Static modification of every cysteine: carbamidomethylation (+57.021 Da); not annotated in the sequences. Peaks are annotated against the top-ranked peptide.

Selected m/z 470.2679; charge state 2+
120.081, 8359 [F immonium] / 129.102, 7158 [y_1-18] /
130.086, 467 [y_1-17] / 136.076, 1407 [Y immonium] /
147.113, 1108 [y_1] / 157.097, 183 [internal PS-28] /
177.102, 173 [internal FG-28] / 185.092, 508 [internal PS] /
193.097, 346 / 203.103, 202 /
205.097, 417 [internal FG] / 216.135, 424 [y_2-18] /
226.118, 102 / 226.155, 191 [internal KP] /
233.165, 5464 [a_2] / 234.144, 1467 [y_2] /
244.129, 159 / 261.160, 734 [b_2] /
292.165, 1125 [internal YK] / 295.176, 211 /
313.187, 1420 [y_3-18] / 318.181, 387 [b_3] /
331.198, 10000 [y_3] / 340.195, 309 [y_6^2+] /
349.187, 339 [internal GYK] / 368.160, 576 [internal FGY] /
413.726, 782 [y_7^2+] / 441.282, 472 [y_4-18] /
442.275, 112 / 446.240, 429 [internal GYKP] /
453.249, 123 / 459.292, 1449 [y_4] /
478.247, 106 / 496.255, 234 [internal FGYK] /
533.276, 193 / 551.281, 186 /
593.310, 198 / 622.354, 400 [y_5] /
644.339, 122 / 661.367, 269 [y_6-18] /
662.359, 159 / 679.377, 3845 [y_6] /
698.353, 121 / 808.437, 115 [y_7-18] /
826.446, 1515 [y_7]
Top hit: LFGYKPSK
Posterior probability: 99%
PTMs: none | Backbone bonds with an ion: 7 of 7

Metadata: Sample details: run type: standard. Fragment ions were generated by HCD. The peptides are synthetic standards.